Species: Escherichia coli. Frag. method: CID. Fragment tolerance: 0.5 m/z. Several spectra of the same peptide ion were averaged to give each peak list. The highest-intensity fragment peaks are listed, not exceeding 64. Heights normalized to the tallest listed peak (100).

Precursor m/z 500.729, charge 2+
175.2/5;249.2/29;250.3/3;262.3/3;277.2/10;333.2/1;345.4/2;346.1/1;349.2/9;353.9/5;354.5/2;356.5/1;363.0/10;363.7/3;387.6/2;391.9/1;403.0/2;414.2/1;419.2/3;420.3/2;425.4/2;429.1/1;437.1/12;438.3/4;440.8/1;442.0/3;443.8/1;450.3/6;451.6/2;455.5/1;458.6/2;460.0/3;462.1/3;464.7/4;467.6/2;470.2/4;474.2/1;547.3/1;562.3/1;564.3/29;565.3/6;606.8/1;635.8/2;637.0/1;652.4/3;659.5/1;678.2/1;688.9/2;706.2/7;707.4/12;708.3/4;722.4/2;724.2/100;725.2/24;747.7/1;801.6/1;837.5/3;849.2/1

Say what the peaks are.
y1 +R = 175.2, y2 +S = 262.3, y3 +S = 349.2, y4 +T = 450.3, y5 +N = 564.3, y6 +C[Carbamidomethyl] = 724.2, y6++ = 363.0, y7 +L = 837.5, b2 +YL = 277.2, b3 +C[Carbamidomethyl] = 437.1, b5 +NT = 652.4, y6-NH3 = 707.4, a2 = 249.2, b3 isotope = 438.3, y5 isotope = 565.3, y6-NH3 isotope = 708.3, y6 isotope = 725.2

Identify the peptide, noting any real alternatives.
  YLC[Carbamidomethyl]NTSSR 99%

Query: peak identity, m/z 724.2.
m/z 724.2 is due to y6, that is, the last 6 residues (CNTSSR), charge 1+.

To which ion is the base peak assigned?
Peak at m/z 724.2, assigned y6: the last 6 residues (CNTSSR), charge 1+.